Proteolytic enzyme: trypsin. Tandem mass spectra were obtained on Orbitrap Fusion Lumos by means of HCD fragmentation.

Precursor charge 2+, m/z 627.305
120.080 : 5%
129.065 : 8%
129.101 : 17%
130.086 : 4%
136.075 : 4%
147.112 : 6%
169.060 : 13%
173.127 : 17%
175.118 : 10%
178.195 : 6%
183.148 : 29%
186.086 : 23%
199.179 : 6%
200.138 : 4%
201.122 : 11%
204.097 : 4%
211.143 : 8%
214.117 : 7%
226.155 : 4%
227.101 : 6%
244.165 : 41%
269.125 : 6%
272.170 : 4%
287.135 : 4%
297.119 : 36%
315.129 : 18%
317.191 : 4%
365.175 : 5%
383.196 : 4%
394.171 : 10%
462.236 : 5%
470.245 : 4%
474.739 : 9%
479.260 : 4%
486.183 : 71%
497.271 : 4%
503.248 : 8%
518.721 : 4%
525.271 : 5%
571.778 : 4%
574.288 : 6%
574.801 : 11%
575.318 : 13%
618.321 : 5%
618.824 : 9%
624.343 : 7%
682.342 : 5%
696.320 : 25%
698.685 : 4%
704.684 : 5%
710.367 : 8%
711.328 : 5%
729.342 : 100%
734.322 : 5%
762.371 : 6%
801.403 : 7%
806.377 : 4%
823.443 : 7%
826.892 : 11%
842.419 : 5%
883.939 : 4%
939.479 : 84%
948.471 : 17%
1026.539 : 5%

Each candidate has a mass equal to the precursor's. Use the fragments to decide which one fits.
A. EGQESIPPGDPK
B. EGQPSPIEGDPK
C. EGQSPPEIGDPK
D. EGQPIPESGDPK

Answer: D
Ion matches (b and y): 5 for A, 6 for B, 5 for C and 10 for D.

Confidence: 0.99
Peak labels:
mz,ion
729.342,y7
939.479,y9
486.183,int PESGD
244.165,y2
297.119,b3-H2O
183.148,int PI-CO
186.086,int GQ
315.129,b3
129.101,y1-H2O
169.060,b2-H2O
394.171,b4-H2O
503.248,y5
211.143,int PI
147.112,y1
227.101,int PE
365.175,y7(2+)
842.419,y8
734.322,b7-NH3
711.328,y7-H2O
525.271,b5
287.135,a3
470.245,y9(2+)
226.155,y2-H2O
130.086,y1-NH3
497.271,a5